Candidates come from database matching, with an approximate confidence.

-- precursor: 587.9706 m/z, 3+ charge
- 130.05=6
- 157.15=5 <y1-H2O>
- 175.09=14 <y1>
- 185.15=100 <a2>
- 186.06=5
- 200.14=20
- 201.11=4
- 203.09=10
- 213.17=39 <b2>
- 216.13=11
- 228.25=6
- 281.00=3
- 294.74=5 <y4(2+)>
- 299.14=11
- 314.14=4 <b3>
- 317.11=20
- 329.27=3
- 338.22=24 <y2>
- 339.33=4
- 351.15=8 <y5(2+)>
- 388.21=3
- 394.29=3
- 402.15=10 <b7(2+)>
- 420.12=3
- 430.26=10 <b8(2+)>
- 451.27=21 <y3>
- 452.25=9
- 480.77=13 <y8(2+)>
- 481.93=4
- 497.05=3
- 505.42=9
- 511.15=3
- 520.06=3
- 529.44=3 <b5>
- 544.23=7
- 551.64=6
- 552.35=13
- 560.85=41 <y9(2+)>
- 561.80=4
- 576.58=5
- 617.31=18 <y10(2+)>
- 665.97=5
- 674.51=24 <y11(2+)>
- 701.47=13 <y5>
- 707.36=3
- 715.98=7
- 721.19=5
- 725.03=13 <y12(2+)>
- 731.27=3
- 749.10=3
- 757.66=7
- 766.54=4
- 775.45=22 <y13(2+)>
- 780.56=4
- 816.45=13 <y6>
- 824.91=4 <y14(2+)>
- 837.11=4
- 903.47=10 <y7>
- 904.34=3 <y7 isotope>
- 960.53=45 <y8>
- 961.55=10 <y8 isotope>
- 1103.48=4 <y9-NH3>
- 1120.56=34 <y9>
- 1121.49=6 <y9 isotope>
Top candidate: IVTTNIC[Carbamidomethyl]GSDLHIYR - 99%
Formula: C76H124N22O24S
Precursor error: +1.1 ppm
Intensity explained: 70%
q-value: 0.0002
Neutral mass: 1760.890 Da
Order not shown by the fragments: none

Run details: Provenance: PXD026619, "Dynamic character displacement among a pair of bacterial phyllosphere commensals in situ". The study's record names Rhizobium sp. Leaf68 and Sphingomonas sp. Leaf257. Cell pellets lysed in urea with sonication, reduced, alkylated, trypsin digested, C18 desalted; analysed by nanoUPLC on Orbitrap Fusion Tribrid, 3% ACN/0.1% FA resolubilization. The digesting enzyme was trypsin. Acquired on Orbitrap Fusion with HCD. Fragments were measured at unit resolution, so match them within 0.5 m/z.